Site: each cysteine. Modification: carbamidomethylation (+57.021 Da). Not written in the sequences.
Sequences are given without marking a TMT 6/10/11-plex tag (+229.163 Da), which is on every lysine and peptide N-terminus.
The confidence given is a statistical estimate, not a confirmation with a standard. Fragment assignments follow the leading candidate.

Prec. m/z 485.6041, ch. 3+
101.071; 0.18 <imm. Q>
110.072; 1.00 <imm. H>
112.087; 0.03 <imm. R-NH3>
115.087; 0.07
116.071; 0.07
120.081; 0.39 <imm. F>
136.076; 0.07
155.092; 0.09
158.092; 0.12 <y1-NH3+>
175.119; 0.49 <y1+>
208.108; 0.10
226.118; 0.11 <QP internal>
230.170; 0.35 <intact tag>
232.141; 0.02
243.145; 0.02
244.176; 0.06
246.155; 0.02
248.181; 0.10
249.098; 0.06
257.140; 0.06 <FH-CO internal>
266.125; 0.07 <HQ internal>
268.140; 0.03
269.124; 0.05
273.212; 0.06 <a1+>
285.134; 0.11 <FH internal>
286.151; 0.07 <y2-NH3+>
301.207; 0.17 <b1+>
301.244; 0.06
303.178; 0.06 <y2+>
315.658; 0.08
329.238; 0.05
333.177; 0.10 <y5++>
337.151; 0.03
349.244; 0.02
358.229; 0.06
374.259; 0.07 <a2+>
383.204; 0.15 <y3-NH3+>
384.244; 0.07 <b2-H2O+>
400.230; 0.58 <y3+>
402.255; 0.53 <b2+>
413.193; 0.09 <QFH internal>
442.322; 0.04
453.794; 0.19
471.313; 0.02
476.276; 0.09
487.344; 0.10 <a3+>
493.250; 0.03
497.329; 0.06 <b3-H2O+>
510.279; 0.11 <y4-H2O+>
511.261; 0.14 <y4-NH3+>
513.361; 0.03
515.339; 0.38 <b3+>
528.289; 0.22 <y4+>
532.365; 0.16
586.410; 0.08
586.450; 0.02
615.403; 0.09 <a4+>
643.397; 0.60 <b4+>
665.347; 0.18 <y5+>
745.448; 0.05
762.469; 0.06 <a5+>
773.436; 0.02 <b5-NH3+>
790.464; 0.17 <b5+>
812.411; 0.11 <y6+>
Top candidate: ATIQFHQPQR
Chance of being right: 99%
Alternative assignments: none found
PTMs: only the fixed ones; Chemical formula: C62[13C]4H104N19[15N]O17; Calculated mass: 1453.7993 Da; Cleavages seen: 9 of 9; Organism: Mus musculus; Precursor neutral mass: 1453.790 Da; Order not shown by the fragments: none

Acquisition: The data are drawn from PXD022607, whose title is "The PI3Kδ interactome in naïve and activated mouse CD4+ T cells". The sample analysed here came from Mus musculus. Conditions of this sample: material: CD4+ T cell blasts; extract: streptavidin affinity purification; mixed: p110δ-AviTag vs control pull-down, unstimulated vs TCR-stimulated. The proteins were cleaved with trypsin. Which instrument and fragmentation? Q Exactive Plus and HCD.